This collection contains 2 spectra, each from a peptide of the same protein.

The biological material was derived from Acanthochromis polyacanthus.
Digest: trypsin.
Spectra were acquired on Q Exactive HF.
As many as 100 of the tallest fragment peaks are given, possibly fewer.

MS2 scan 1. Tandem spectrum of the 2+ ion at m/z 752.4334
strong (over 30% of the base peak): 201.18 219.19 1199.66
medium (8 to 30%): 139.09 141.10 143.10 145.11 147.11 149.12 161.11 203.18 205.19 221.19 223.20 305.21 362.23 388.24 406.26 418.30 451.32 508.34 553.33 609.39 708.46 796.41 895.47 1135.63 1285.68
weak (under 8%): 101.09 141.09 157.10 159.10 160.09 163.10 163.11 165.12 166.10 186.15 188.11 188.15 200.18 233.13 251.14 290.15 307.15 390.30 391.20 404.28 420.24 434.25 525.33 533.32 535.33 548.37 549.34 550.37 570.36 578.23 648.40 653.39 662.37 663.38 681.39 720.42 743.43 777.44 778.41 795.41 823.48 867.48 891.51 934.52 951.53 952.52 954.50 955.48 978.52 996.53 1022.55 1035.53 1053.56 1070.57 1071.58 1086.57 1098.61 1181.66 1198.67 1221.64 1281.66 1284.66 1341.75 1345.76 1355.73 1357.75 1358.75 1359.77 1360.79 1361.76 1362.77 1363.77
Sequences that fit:
#1 (itraq8)-TFQDVTGK(itraq8) - near certain, 99%
Peak assignments: 796.41 -> b4 | 451.32 -> y1 | 305.21 -> tag ion | 406.26 -> b1 | 609.39 -> y3 | 508.34 -> y2 | 553.33 -> b2 | 895.47 -> b5 | 708.46 -> y4 | 1098.61 -> y7 | 681.39 -> b3 | 823.48 -> y5 | 1053.56 -> b7 | 996.53 -> b6 | 951.53 -> y6 | 978.52 -> b6-H2O | 525.33 -> a2 | 743.43 -> precursor-H2O²⁺ | 934.52 -> y6-NH3 | 1035.53 -> b7-H2O | 867.48 -> a5 | 653.39 -> a3

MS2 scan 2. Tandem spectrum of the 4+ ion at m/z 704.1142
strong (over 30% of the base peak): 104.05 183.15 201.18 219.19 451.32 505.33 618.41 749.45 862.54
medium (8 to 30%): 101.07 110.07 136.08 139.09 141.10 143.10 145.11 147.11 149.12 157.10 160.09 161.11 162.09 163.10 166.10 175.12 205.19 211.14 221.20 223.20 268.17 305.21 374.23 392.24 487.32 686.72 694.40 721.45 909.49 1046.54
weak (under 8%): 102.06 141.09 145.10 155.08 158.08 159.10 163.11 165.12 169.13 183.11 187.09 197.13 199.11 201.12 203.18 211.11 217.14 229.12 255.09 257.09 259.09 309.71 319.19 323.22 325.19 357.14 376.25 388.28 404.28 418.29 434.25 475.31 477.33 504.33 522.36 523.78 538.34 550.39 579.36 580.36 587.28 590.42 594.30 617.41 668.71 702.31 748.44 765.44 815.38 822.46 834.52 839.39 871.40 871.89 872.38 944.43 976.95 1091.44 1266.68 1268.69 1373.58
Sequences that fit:
#1 (itraq8)-SIIMLPIGGFDDGM(ox)HSQNEK(itraq8) - near certain, 99%
Peak assignments: 618.41 -> b3 | 749.45 -> b4 | 183.15 -> internal LP-CO | 505.33 -> b2 | 451.32 -> y1 | 104.05 -> imm(M) | 862.54 -> b5 | 110.07 -> imm(H) | 305.21 -> tag ion | 392.24 -> b1 | 211.14 -> internal LP | 909.49 -> y5 | 487.32 -> b2-H2O | 268.17 -> internal PIG | 694.40 -> y3 | 1046.54 -> y6 | 721.45 -> a4 | 101.07 -> imm(Q) | 822.46 -> y4 | 477.33 -> a2 | 590.42 -> a3 | 102.06 -> imm(E) | 580.36 -> y2 | 871.40 -> y13²⁺ | 839.39 -> y13-CH4SO²⁺ | 523.78 -> y6²⁺ | 325.19 -> internal PIGG | 587.28 -> internal PIGGFD

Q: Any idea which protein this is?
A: Carnosine dipeptidase 1 (A0A3Q1G7V7).

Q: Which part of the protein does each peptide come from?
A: TFQDVTGK (439-446), SIIMLPIGGFDDGMHSQNEK (447-466).

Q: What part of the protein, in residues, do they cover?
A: Covered: 28 of 494 residues = 6%.